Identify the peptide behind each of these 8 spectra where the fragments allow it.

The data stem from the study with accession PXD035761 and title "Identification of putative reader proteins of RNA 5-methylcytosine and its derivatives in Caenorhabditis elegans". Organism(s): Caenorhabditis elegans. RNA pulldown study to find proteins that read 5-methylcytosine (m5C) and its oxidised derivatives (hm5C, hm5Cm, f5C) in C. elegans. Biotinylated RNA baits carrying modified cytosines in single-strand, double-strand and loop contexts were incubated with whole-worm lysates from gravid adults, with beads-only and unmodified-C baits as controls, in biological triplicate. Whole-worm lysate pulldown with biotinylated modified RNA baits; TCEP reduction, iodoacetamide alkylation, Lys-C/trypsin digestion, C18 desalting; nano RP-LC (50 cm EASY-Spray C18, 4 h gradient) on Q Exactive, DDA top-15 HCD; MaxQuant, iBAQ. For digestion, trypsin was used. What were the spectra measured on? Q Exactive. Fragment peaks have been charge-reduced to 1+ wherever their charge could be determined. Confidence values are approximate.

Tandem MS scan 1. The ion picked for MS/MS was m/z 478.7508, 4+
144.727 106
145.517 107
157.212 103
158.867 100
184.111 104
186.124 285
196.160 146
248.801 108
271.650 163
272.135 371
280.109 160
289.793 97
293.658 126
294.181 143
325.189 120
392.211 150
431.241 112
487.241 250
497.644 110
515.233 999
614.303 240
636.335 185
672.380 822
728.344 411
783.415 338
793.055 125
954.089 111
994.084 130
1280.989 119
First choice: RN(deam)GWVNVGDLQGAIHFK, probability 90%
Observed mass: 1910.974 Da
Labelled peaks: b2 272.135 | y2 294.181 | y7-NH3++ 392.211 | y3 431.241 | a4 487.241 | b4 515.233 | b5 614.303 | y6 672.380 | b6 728.344 | y7-NH3 783.415

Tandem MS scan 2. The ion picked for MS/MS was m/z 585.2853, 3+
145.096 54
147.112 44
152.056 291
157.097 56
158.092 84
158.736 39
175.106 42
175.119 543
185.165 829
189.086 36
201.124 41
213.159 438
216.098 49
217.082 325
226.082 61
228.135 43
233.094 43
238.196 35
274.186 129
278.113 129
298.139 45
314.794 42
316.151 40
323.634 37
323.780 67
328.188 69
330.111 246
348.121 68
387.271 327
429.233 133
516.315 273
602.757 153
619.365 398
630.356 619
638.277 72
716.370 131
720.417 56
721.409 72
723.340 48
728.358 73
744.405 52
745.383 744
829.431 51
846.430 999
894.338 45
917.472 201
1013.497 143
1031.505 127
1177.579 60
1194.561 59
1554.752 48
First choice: IVDTMYNATN(deam)NELVR, probability 98%
Observed mass: 1752.834 Da
Labelled peaks: y1-NH3 158.092 | y1 175.119 | a2 185.165 | int. DT-CO 189.086 | b2 213.159 | int. DT 217.082 | int. TM 233.094 | y2 274.186 | int. YN 278.113 | int. VDT-H2O 298.139 | int. VDT 316.151 | b3 328.188 | int. DTM-H2O 330.111 | int. DTM 348.121 | y3 387.271 | b4 429.233 | y4 516.315 | y5 630.356 | b6 723.340 | y6-NH3 728.358 | y6 745.383 | y7 846.430 | y8 917.472 | y9-H2O 1013.497 | y9 1031.505 | y10 1194.561

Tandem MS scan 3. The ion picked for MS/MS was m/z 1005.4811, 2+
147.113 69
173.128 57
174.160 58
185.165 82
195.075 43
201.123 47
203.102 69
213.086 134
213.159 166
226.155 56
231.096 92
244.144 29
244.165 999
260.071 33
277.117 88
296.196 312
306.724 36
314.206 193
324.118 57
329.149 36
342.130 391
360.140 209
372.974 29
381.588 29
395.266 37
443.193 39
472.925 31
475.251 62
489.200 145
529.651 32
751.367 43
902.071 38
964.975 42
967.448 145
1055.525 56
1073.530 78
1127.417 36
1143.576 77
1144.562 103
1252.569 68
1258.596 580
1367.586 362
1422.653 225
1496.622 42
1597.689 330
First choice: LVTVTEN(deam)GEVSEFEAQEK, probability 99%
Observed mass: 2008.948 Da
Labelled peaks: y1 147.113 | a2 185.165 | b2 213.159 | b3-H2O 296.196 | b3 314.206 | b4-H2O 395.266 | y4 475.251 | y6 751.367 | y8 967.448 | y11 1252.569 | y12 1367.586 | y13 1496.622 | y14 1597.689

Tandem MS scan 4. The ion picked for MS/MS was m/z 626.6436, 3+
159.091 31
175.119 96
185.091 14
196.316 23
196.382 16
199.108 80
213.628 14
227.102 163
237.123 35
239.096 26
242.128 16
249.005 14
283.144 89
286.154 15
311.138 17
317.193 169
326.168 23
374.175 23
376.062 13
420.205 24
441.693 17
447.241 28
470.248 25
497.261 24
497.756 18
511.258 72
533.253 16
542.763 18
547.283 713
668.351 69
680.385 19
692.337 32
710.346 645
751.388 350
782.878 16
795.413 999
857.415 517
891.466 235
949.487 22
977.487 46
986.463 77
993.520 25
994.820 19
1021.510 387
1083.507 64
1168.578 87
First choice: (+26)-TWRPLDPEFYTEAAR, probability 85% / something else, probability 15%
Observed mass: 1876.909 Da
Labelled peaks: immonium W 159.091 | y1 175.119 | int. PE-CO 199.108 | int. PE 227.102 | int. FY-CO 283.144 | a2 286.154 | int. FY 311.138 | y3 317.193 | int. PLD 326.168 | y7-H2O++ 420.205 | b3 470.248 | b8++ 511.258 | y9-H2O++ 533.253 | y5 547.283 | b5 680.385 | y6-H2O 692.337 | y6 710.346 | b6 795.413 | y7 857.415 | y8 986.463 | a8 993.520 | b8 1021.510 | y9 1083.507 | b9 1168.578

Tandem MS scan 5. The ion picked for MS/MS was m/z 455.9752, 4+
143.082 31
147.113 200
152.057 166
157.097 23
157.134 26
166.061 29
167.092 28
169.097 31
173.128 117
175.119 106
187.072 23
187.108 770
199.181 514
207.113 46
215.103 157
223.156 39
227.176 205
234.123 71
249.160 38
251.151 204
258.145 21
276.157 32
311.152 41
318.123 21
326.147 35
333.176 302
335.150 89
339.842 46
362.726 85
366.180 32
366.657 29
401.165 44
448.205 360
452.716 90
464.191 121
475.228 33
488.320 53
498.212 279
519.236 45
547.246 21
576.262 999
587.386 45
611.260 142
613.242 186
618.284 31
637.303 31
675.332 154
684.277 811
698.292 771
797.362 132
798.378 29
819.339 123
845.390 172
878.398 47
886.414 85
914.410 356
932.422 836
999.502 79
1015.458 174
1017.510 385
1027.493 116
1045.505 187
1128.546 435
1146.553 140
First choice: LHDLH(cam)GDSITVGADGEK, probability 70% / something else, probability 30%
Observed mass: 1819.872 Da
Labelled peaks: y1 147.113 | int. VG 157.097 | y3++ 167.092 | int. AD 187.072 | a2 223.156 | b2 251.151 | y2-H2O 258.145 | y2 276.157 | y3 333.176 | b3 366.180 | y4 448.205 | y5 519.236 | y6 576.262 | y7 675.332 | b7 845.390 | b8-H2O 914.410 | b8 932.422 | a9 1017.510 | b9-H2O 1027.493 | b9 1045.505 | b10-H2O 1128.546 | b10 1146.553

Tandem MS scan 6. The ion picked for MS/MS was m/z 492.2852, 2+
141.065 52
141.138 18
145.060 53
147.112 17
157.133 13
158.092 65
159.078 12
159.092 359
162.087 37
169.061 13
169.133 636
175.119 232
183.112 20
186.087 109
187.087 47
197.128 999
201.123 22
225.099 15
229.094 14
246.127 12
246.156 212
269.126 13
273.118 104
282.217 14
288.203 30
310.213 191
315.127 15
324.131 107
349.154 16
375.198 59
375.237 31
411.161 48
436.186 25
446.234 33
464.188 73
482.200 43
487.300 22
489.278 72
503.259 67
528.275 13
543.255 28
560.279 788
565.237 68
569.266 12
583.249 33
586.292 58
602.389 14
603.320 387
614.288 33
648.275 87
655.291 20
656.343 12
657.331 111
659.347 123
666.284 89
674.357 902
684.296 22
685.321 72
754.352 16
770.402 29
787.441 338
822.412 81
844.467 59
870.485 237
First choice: (+26)-LGLANNSIR, probability 85% / something else, probability 15%
Observed mass: 982.556 Da
Labelled peaks: y1-NH3 158.092 | a2 169.133 | y1 175.119 | int. SI-H2O 183.112 | int. AN 186.087 | b2 197.128 | int. SI 201.123 | int. NN 229.094 | a3 282.217 | y2 288.203 | b3 310.213 | y3 375.237 | y4 489.278 | y5-NH3 586.292 | y5 603.320 | y6-H2O 656.343 | y6-NH3 657.331 | y6 674.357 | y7 787.441 | y8 844.467

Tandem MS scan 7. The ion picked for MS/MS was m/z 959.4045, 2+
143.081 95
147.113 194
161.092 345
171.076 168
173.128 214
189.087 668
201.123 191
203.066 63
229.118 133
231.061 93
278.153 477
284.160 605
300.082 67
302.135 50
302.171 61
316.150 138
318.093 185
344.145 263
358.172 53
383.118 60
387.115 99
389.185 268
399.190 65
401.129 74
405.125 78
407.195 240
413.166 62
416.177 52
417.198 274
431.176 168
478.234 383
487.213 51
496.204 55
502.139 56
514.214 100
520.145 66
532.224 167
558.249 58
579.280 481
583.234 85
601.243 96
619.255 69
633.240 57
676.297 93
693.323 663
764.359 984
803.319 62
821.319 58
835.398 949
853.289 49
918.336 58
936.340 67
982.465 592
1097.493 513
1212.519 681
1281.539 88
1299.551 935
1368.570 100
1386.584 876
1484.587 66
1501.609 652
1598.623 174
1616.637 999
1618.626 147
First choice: TSIDN(deam)SSDDFAANTAEMK, probability 99%
Observed mass: 1916.794 Da
Labelled peaks: int. AA 143.081 | y1 147.113 | a2 161.092 | b2-H2O 171.076 | int. SI-CO 173.128 | b2 189.087 | int. SI 201.123 | int. N(deam)S 203.066 | int. ID 229.118 | int. DN(deam) 231.061 | y2 278.153 | b3-H2O 284.160 | int. DN(deam)S-H2O 300.082 | int. TAE 302.135 | b3 302.171 | int. SID 316.150 | int. DN(deam)S 318.093 | int. IDN(deam) 344.145 | int. AANT 358.172 | y3-H2O 389.185 | b4-H2O 399.190 | int. DN(deam)SS 405.125 | y3 407.195 | int. NTAE 416.177 | b4 417.198 | int. SIDN(deam) 431.176 | y4 478.234 | b5-H2O 514.214 | b5 532.224 | y5 579.280 | b6-H2O 601.243 | b6 619.255 | y6-NH3 676.297 | y6 693.323 | y7 764.359 | b8 821.319 | y8 835.398 | b9-H2O 918.336 | b9 936.340 | y9 982.465 | y10 1097.493 | y11 1212.519 | y12-H2O 1281.539 | y12 1299.551 | y13-H2O 1368.570 | y13 1386.584 | y14-NH3 1484.587 | y14 1501.609 | y15-H2O 1598.623 | y15 1616.637

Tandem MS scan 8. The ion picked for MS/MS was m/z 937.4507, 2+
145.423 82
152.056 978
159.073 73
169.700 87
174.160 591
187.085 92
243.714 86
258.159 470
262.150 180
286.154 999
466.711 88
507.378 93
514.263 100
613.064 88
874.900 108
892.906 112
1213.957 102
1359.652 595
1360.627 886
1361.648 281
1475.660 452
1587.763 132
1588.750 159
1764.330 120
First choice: VWLDPNEVSEISGAN(deam)SR, probability 45% / VWLDPN(deam)EVSEISGANSR, probability 30% / something else, probability 25%
These differ only in where the modification sits.
Observed mass: 1872.887 Da
Labelled peaks (first sequence): a2 258.159 | y2 262.150 | b2 286.154 | b4 514.263 | y13 1360.627 | y14 1475.660 | y15 1588.750